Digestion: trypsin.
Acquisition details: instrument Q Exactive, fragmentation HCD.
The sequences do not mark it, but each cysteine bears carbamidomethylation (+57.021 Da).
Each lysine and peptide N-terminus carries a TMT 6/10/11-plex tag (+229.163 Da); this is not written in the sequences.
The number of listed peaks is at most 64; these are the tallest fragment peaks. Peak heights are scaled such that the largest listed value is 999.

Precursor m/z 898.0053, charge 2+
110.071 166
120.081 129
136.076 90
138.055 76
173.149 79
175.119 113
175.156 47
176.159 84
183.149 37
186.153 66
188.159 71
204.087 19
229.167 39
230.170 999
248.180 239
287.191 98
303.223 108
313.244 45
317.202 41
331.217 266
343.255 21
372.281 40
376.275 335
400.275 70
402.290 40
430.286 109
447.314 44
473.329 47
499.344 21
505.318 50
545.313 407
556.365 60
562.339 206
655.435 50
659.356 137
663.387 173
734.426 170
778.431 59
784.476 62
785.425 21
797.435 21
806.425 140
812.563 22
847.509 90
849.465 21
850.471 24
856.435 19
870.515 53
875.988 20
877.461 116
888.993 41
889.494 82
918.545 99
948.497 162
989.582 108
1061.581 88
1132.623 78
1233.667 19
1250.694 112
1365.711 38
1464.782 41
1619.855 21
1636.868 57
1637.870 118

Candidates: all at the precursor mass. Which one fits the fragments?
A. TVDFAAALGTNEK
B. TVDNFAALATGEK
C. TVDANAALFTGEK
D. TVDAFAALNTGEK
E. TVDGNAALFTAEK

Candidate B, TVDNFAALATGEK.

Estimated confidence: very strong
Fragment annotation: imm F at 120.081, tag ion at 230.170, a1+ at 303.223, b1+ at 331.217, y1+ at 376.275, a2+ at 402.290, b2+ at 430.286, y2+ at 505.318, b3+ at 545.313, y3+ at 562.339, b4+ at 659.356, y4+ at 663.387, y5+ at 734.426, a5+ at 778.431, b5+ at 806.425, y6+ at 847.509, a6+ at 849.465, b6+ at 877.461, prec-H2O++ at 888.993, prec-NH3++ at 889.494, y7+ at 918.545, b7+ at 948.497, y8+ at 989.582, b8+ at 1061.581, b9+ at 1132.623, b10+ at 1233.667, y10+ at 1250.694, y11+ at 1365.711, y12+ at 1464.782